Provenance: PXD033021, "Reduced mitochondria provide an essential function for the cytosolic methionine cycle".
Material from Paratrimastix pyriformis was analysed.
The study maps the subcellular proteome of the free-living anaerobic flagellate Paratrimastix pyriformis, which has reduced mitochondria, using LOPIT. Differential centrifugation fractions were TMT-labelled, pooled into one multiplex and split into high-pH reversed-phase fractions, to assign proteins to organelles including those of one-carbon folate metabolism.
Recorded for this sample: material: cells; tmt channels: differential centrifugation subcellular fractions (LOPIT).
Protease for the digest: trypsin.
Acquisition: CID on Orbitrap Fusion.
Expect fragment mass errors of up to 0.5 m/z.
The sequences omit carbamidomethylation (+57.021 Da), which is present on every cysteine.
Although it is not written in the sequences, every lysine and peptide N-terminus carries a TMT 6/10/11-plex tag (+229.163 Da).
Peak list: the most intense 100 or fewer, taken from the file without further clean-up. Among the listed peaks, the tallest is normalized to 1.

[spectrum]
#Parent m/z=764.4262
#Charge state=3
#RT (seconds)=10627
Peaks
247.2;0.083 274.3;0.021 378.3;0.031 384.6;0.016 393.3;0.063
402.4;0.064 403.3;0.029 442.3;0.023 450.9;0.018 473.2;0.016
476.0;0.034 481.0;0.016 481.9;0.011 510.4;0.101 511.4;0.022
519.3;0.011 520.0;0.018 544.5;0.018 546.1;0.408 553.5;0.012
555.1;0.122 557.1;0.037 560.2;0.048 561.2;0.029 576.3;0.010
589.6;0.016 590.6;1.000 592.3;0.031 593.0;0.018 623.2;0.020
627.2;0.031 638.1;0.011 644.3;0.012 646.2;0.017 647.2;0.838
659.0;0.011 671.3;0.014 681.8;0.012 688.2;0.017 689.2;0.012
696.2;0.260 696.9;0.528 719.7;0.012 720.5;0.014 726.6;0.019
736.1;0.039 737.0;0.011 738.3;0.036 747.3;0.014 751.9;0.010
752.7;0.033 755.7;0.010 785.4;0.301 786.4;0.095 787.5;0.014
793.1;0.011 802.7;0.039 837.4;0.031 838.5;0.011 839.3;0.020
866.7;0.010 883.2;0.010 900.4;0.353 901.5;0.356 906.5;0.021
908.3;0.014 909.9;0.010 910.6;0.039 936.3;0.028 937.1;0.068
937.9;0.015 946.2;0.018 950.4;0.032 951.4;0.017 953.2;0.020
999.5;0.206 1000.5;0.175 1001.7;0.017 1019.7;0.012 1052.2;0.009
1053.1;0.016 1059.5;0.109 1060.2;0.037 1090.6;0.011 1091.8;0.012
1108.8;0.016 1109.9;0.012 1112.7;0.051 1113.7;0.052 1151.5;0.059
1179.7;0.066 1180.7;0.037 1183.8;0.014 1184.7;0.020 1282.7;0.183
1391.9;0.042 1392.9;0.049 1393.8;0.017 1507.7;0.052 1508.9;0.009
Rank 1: VFFDVLSAALVDPQSAQVR 99%
Modifications: only the fixed ones; Elemental formula: C102[13C]4H168N25[15N]O30; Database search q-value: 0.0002; From protein: Ran-binding protein 6 (PAPYR_8082, A0ABQ8UEQ8); Position in protein: 237-255; Precursor neutral mass: 2290.257 Da
Fragment matches: y2 (274.3), y7^2 (393.3), y3 (402.4), b7-18^2 (510.4), b8^2 (555.1), y10^2 (557.1), y5 (560.2), b9^2 (590.6), y11^2 (592.3), b10^2 (647.2), b11^2 (696.2), b4 (738.3), y7 (785.4), y7 13C (786.4), b13^2 (802.7), b5 (837.4), b5 13C (838.5), y8 (900.4), b6 (950.4), b6 13C (951.4), y9 (999.5), b18^2 (1059.5), y10 (1112.7), b9 (1179.7), b9 13C (1180.7), b11 (1391.9)